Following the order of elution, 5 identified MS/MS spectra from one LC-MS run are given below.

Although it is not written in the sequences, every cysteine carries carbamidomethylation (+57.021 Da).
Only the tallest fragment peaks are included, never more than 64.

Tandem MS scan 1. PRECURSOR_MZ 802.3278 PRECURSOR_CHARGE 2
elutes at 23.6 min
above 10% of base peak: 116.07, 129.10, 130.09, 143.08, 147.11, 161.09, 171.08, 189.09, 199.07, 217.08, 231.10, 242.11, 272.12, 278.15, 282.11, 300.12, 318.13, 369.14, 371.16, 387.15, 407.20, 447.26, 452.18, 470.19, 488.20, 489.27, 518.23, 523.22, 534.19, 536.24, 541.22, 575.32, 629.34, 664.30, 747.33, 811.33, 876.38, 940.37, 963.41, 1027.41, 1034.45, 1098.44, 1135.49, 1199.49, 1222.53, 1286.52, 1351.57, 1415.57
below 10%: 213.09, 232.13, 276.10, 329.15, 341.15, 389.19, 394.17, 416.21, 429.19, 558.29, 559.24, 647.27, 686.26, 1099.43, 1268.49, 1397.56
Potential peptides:
- STESTASEM(ox)QEEMK - near certain, 99%
Bond coverage: 11 of 13
Peak labels: 129.10 (y1-18) | 130.09 (y1-17) | 147.11 (y1) | 161.09 (a2) | 171.08 (b2-18) | 189.09 (b2) | 199.07 (internal ES-18) | 213.09 (internal TE-18) | 217.08 (internal ES) | 231.10 (internal TE) | 276.10 (internal M(ox)Q) | 278.15 (y2) | 300.12 (b3-18) | 318.13 (b3) | 387.15 (b4-18) | 389.19 (y3-18) | 407.20 (y3) | 488.20 (b5-18) | 518.23 (y4-18) | 534.19 (internal EM(ox)QE) | 536.24 (y4) | 559.24 (b6-18) | 647.27 (y5-17) | 664.30 (y5) | 747.33 (y6-64) | 811.33 (y6) | 876.38 (y7-64) | 963.41 (y8-64) | 1027.41 (y8) | 1034.45 (y9-64) | 1098.44 (y9) | 1135.49 (y10-64) | 1199.49 (y10) | 1222.53 (y11-64) | 1286.52 (y11) | 1351.57 (y12-64) | 1397.56 (y12-18) | 1415.57 (y12)

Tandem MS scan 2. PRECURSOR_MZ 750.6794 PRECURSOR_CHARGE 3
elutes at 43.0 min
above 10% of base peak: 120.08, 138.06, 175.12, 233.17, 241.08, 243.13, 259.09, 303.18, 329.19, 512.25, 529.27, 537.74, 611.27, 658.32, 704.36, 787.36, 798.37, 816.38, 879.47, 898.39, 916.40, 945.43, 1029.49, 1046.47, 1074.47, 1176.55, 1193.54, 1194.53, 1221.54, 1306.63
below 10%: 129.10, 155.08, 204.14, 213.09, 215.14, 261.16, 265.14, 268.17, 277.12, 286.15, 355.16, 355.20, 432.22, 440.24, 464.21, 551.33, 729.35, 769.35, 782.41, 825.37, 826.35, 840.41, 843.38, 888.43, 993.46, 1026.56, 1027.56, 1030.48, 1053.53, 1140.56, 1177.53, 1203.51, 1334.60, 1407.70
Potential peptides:
- TARPSESSEEFLEEEPEQR - near certain, 99%
Bond coverage: 13 of 18
Peak labels: 120.08 (immonium F) | 155.08 (b2-18) | 175.12 (y1) | 215.14 (internal LE-28) | 233.17 (internal FL-28) | 241.08 (internal EE-18) | 243.13 (internal LE) | 259.09 (internal EE) | 261.16 (internal FL) | 265.14 (y4^2+) | 277.12 (internal EF) | 286.15 (y2-17) | 303.18 (y2) | 329.19 (b3) | 355.16 (internal PEQ) | 432.22 (y3) | 464.21 (b9-18^2+) | 512.25 (y4-17) | 529.27 (y4) | 537.74 (b10^2+) | 611.27 (b11^2+) | 658.32 (y5) | 729.35 (b7) | 769.35 (y6-18) | 787.36 (y6) | 798.37 (b8-18) | 816.38 (b8) | 898.39 (y7-18) | 916.40 (y7) | 945.43 (b9) | 1029.49 (y8) | 1074.47 (b10) | 1176.55 (y9) | 1193.54 (a11) | 1221.54 (b11)

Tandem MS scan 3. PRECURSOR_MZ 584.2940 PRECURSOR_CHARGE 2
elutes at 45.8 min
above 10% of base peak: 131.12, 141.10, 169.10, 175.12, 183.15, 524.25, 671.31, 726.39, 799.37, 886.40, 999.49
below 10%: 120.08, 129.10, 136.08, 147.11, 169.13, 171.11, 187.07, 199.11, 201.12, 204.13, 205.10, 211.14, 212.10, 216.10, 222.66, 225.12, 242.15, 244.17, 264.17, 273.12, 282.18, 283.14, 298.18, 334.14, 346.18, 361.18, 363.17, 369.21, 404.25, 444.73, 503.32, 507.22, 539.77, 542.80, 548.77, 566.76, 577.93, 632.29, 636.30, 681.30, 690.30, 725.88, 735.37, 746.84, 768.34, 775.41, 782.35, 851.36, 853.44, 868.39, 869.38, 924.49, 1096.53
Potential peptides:
- APISQFYADR - near certain, 99%
Bond coverage: 8 of 9
Peak labels: 120.08 (immonium F) | 136.08 (immonium Y) | 141.10 (a2) | 169.10 (b2) | 175.12 (y1) | 183.15 (internal PI-28) | 187.07 (internal AD) | 201.12 (internal IS) | 211.14 (internal PI) | 216.10 (internal SQ) | 264.17 (b3-18) | 273.12 (y2-17) | 282.18 (b3) | 298.18 (internal PIS) | 361.18 (y3) | 363.17 (internal SQF) | 369.21 (b4) | 507.22 (y4-17) | 524.25 (y4) | 539.77 (y9-18^2+) | 548.77 (y9^2+) | 671.31 (y5) | 782.35 (y6-17) | 799.37 (y6) | 868.39 (y7-18) | 869.38 (y7-17) | 886.40 (y7) | 999.49 (y8)

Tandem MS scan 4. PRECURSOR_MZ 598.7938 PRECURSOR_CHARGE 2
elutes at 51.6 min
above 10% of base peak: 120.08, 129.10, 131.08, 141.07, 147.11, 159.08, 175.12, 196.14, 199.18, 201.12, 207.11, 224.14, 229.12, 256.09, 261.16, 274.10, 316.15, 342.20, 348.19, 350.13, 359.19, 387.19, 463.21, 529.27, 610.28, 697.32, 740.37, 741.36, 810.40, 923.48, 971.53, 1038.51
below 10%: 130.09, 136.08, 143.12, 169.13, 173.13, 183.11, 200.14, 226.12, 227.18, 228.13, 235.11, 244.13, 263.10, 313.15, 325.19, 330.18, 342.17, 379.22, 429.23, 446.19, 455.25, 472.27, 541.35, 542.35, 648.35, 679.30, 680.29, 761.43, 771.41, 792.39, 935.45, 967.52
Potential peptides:
- ASDLLSFDSNK - near certain, 99%
Bond coverage: 9 of 10
Peak labels: 120.08 (immonium F) | 129.10 (y1-18) | 130.09 (y1-17) | 131.08 (a2) | 141.07 (b2-18) | 147.11 (y1) | 159.08 (b2) | 173.13 (internal LS-28) | 183.11 (internal LS-18) | 199.18 (internal LL-28) | 201.12 (internal LS) | 207.11 (internal SF-28) | 227.18 (internal LL) | 229.12 (internal DL) | 235.11 (internal SF) | 244.13 (y2-17) | 256.09 (b3-18) | 261.16 (y2) | 263.10 (internal FD) | 274.10 (b3) | 316.15 (internal SDL) | 330.18 (y3-18) | 342.20 (internal DLL) | 348.19 (y3) | 350.13 (internal SFD) | 359.19 (a4) | 387.19 (b4) | 429.23 (internal SDLL) | 446.19 (y4-17) | 463.21 (y4) | 610.28 (y5) | 679.30 (y6-18) | 680.29 (y6-17) | 697.32 (y6) | 792.39 (y7-18) | 810.40 (y7) | 923.48 (y8) | 1038.51 (y9)

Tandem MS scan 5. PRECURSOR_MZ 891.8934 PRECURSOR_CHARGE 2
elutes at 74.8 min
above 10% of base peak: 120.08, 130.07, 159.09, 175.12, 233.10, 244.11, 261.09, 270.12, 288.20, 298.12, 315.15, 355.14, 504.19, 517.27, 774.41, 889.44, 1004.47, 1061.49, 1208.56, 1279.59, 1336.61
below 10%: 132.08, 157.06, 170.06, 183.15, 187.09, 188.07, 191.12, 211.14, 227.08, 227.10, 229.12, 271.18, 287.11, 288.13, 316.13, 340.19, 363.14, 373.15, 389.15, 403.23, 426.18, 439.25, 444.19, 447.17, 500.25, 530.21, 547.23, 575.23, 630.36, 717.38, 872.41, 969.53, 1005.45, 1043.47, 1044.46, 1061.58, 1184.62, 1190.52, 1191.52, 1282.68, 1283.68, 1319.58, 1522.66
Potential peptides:
- MEWGAFGDDGSLNDIR - near certain, 99%
Bond coverage: 14 of 15
Peak labels: 120.08 (immonium F) | 159.09 (immonium W) | 175.12 (y1) | 229.12 (internal DI) | 233.10 (a2) | 244.11 (internal WG) | 261.09 (b2) | 271.18 (y2-17) | 288.13 (internal EW-28) | 288.20 (y2) | 298.12 (internal EW-18) | 315.15 (internal WGA) | 316.13 (internal EW) | 355.14 (internal EWG-18) | 373.15 (internal EWG) | 403.23 (y3) | 444.19 (internal EWGA) | 447.17 (b3) | 500.25 (y4-17) | 504.19 (b4) | 517.27 (y4) | 547.23 (a5) | 575.23 (b5) | 630.36 (y5) | 717.38 (y6) | 774.41 (y7) | 872.41 (y8-17) | 889.44 (y8) | 1004.47 (y9) | 1043.47 (y10-18) | 1044.46 (y10-17) | 1061.49 (y10) | 1191.52 (y11-17) | 1208.56 (y11) | 1279.59 (y12) | 1336.61 (y13)

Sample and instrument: Sample: Homo sapiens. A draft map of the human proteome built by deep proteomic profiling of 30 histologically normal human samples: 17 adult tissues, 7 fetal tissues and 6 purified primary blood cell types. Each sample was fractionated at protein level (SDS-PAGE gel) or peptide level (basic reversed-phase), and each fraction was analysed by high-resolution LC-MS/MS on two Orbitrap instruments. Sample details: clinical group: histologically normal; time: adult; material: retina; extract: basic reversed-phase peptide fractionation; method: basic reversed-phase fractionation, LTQ Orbitrap Elite; fraction: 09. The method of fragmentation was HCD.